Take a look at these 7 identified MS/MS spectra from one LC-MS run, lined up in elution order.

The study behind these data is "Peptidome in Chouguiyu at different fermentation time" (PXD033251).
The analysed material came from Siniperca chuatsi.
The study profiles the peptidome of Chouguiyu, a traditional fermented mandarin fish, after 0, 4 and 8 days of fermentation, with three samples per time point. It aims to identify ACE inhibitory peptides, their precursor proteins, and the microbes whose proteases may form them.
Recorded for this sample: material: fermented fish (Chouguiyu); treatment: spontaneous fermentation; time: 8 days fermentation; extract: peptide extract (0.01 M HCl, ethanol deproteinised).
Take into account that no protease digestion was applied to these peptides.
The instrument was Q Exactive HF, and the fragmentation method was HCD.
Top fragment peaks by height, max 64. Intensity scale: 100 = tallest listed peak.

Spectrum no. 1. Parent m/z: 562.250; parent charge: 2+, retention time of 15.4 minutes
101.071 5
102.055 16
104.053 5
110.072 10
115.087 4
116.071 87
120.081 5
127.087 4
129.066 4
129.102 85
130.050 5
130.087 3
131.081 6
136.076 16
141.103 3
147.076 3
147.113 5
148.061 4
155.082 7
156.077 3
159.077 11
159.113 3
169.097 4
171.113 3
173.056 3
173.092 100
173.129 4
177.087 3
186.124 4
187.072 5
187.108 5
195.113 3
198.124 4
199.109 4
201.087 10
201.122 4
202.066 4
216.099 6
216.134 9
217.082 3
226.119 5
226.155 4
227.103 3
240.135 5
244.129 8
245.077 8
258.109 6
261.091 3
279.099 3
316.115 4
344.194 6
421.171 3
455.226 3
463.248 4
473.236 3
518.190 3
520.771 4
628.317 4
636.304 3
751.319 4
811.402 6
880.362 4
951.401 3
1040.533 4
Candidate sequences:
* SKQEYDEAGP, probability 0.98
Annotated peaks:
- imm(Q), 101.071
- imm(E), 102.055
- y1, 116.071
- AG internal, 129.066
- imm(Y), 136.076
- y2-H2O, 155.082
- y2, 173.092
- b2-H2O, 198.124
- b2-NH3, 199.109
- EA internal, 201.087
- b2, 216.134
- DE-CO internal, 217.082
- y3-H2O, 226.119
- y3, 244.129
- DE internal, 245.077
- QE internal, 258.109
- YD internal, 279.099
- DEA internal, 316.115
- b3, 344.194
- QEY internal, 421.171
- b4-H2O, 455.226
- b4, 473.236
- b5, 636.304
- b6, 751.319
- b7, 880.362
- b8, 951.401

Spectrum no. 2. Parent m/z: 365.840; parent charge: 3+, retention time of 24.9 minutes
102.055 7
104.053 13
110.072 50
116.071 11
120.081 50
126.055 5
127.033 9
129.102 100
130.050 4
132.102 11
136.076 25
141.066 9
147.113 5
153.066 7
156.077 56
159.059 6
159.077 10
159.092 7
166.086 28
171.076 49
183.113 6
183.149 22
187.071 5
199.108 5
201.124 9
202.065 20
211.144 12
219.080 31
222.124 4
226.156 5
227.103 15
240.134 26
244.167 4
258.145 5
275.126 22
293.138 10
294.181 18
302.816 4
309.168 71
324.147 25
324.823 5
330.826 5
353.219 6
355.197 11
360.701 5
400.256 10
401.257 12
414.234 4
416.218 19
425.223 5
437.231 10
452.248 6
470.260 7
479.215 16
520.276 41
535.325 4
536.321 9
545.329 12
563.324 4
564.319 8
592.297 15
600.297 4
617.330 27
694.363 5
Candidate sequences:
* DMEKIWHH, probability 0.99
Annotated peaks:
- imm(E), 102.055
- imm(M), 104.053
- imm(H), 110.072
- y1, 156.077
- imm(W), 159.092
- a2, 219.080
- y2-H2O, 275.126
- y2, 293.138
- y5(2+), 360.701
- y6-H2O(2+), 416.218
- y6(2+), 425.223
- IWH internal, 437.231
- y3, 479.215
- y4, 592.297

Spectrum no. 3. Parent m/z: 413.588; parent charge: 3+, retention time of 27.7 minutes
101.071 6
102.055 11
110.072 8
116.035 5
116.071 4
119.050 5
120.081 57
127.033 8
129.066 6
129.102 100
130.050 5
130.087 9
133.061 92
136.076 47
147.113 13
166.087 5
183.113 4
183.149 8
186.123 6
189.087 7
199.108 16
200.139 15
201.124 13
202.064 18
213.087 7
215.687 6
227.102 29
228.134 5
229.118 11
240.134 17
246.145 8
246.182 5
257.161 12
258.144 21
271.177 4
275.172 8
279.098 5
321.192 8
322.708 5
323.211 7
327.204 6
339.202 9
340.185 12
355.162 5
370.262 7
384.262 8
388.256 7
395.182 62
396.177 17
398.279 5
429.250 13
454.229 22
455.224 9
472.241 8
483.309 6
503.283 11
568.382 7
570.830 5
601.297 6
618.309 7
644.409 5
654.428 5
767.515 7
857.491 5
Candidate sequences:
* AKAVGKVIPELN, probability 0.98
Annotated peaks:
- imm(E), 102.055
- y1-NH3, 116.035
- y1, 133.061
- b2-NH3, 183.113
- b2, 200.139
- y2-H2O, 228.134
- y2-NH3, 229.118
- y2, 246.145
- b3, 271.177
- IPE internal, 340.185
- b8(2+), 384.262
- GKVI internal, 398.279
- y4-H2O, 454.229
- y4, 472.241
- b7, 654.428
- b8, 767.515

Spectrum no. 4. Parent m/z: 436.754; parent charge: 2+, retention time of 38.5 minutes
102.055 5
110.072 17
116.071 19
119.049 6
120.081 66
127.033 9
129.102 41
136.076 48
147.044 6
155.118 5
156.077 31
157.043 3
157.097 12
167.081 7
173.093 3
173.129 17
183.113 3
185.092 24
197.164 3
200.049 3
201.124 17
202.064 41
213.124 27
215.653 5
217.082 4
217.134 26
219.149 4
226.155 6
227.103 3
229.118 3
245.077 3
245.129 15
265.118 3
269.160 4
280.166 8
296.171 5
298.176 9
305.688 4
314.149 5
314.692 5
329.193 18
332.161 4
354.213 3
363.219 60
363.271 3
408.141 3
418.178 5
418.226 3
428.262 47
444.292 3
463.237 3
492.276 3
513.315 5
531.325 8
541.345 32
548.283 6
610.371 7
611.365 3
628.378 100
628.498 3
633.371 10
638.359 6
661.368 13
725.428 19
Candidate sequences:
* FPSIVGRP, probability 0.95
Annotated peaks:
- y1, 116.071
- imm(F), 120.081
- VG-CO internal, 129.102
- VG internal, 157.097
- PS-H2O internal, 167.081
- SI-CO internal, 173.129
- SI-H2O internal, 183.113
- PS internal, 185.092
- SI internal, 201.124
- a2, 217.134
- b2, 245.129
- PSI-H2O internal, 280.166
- PSI internal, 298.176
- y6-H2O(2+), 305.688
- b3-H2O, 314.149
- y6(2+), 314.692
- y3, 329.193
- b3, 332.161
- y7-H2O(2+), 354.213
- y7(2+), 363.219
- y4, 428.262
- y5, 541.345
- y6-H2O, 610.371
- y6, 628.378
- y7, 725.428

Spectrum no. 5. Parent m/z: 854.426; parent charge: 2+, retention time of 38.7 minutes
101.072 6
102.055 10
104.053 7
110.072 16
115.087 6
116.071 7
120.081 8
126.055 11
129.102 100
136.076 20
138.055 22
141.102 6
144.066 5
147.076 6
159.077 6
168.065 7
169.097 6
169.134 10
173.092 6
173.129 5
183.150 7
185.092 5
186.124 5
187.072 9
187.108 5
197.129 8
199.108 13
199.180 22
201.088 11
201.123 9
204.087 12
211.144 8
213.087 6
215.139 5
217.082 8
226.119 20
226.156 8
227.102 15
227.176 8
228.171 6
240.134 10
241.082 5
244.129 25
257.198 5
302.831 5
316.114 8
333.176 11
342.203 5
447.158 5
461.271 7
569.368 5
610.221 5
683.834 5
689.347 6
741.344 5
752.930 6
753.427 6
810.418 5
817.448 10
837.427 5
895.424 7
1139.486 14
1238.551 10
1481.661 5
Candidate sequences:
* LIDKVDEERYDLEA, probability 0.90
Annotated peaks:
- imm(E), 102.055
- imm(Y), 136.076
- a2, 199.180
- y2-H2O, 201.088
- b2, 227.176
- b3, 342.203
- b5, 569.368
- y11(2+), 683.834
- y12(2+), 741.344
- y7, 895.424
- y9, 1139.486
- y10, 1238.551
- y12, 1481.661

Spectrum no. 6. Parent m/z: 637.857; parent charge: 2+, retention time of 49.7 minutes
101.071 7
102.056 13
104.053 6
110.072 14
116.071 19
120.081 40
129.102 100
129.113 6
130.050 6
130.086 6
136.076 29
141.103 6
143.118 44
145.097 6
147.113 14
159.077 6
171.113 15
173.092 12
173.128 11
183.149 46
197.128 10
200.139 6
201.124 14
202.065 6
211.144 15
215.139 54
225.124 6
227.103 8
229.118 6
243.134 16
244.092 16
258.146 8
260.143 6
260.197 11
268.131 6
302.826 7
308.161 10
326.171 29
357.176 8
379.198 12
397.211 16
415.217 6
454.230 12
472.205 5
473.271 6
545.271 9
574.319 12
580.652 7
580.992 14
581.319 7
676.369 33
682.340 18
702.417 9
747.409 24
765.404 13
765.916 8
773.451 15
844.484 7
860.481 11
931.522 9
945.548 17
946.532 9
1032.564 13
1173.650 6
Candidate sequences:
* EITALAPSTMKI, probability 0.99
Annotated peaks:
- a1, 102.056
- imm(M), 104.053
- a2, 215.139
- b2-H2O, 225.124
- b2, 243.134
- y2, 260.197
- b3-H2O, 326.171
- APST internal, 357.176
- b4-H2O, 397.211
- b4, 415.217
- PSTMK internal, 545.271
- b6-H2O, 581.319
- y6, 676.369
- y7, 747.409
- b8-H2O, 765.404
- y8, 860.481
- y9, 931.522
- y10, 1032.564

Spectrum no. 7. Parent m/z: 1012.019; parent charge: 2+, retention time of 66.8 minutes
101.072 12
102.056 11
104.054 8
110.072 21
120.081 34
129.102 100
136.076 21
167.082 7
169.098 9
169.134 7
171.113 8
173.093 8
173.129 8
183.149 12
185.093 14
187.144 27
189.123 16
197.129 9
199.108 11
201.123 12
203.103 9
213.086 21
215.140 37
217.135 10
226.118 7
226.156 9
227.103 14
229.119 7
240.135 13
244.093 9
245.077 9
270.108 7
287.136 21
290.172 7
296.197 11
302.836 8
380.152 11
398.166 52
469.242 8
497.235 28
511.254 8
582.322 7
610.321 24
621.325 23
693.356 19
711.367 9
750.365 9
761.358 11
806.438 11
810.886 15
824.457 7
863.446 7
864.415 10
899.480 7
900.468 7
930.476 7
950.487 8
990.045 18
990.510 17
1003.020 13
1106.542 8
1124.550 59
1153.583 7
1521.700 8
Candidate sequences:
* SSSLEKSYELPDGQVITIG, probability 0.90
Annotated peaks:
- imm(Q), 101.072
- imm(E), 102.056
- imm(Y), 136.076
- y2-H2O, 171.113
- y2, 189.123
- b3-H2O, 244.093
- PDG internal, 270.108
- y3, 290.172
- PDGQ internal, 398.166
- b9-H2O(2+), 497.235
- PDGQVI internal, 610.321
- b14(2+), 761.358
- b15(2+), 810.886
- b8-H2O, 864.415
- y9, 899.480
- prec-H2O(2+), 1003.020
- b10-H2O, 1106.542
- b10, 1124.550
- b14, 1521.700